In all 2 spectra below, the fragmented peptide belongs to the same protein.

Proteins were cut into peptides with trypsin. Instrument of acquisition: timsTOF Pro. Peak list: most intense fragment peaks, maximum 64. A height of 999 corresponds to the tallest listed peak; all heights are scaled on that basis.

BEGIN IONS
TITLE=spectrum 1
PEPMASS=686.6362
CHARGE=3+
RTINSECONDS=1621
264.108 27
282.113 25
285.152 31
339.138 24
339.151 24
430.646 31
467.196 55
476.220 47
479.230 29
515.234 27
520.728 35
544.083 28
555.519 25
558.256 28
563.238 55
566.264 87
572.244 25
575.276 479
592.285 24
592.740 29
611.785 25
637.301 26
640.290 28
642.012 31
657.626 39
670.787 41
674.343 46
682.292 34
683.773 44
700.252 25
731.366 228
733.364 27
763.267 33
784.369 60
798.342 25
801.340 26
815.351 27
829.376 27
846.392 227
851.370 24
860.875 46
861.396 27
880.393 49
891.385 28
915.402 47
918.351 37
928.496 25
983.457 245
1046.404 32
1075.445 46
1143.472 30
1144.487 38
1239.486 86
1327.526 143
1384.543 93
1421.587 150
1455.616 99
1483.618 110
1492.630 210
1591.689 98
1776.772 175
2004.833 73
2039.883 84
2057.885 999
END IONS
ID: SGHGQVAFMC[+57.0215]HDGVPSSER [99%]
Assignments:
precursor	2057.885
y5	575.276
y9	983.457
y7	731.366
y8	846.392
y13	1492.630
y16	1776.772
y12	1421.587
b12	1327.526
b14	1483.618
a14	1455.616
y14	1591.689
b13	1384.543
b6	566.264
b8	784.369
b5	467.196
y10-H2O++	563.238
b9	915.402
y6	674.343
b10	1075.445
b13-H2O++	683.773
y18+++	657.626
int(GQV)	285.152
y10	1143.472
y5-NH3	558.256
b3-H2O	264.108
b7	637.301
y10++	572.244
b4	339.138
y15-H2O++	851.370

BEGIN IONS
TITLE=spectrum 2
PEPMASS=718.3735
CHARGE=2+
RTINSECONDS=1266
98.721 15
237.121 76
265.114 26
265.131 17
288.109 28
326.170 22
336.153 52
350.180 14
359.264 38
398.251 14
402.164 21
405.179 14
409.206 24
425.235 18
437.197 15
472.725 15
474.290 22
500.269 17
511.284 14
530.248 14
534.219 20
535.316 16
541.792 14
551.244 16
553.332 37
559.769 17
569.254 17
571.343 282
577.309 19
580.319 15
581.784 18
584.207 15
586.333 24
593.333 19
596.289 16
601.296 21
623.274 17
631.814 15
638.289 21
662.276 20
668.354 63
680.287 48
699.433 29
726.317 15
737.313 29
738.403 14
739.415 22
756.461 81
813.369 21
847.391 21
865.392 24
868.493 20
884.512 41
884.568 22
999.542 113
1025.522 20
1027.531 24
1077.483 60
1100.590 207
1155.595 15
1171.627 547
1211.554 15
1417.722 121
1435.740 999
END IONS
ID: TYATDQGKPDLVK [99%]
Assignments:
precursor	1435.740
y11	1171.627
y5	571.343
y10	1100.590
y9	999.542
y7	756.461
a2	237.121
b10	1077.483
b3	336.153
b6	680.287
y8	884.512
y3	359.264
y5-H2O	553.332
y6	699.433
b7	737.313
b2	265.114
b8	865.392
a4	409.206
int(PDL)	326.170
y4	474.290
b8-H2O	847.391
b5-H2O	534.219
b6-H2O	662.276
y11-H2O++	577.309
int(PDLV)	425.235
y9++	500.269
b4	437.197
b9-H2O++	472.725
b10-H2O++	530.248
y10-H2O++	541.792

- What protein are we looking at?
  Serotransferrin (TF, Q8JHD1, Carassius auratus).

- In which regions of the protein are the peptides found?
  SGHGQVAFMCHDGVPSSER (208-226), TYATDQGKPDLVK (645-657).

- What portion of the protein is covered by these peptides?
  5% of the protein: 32 of 661 residues.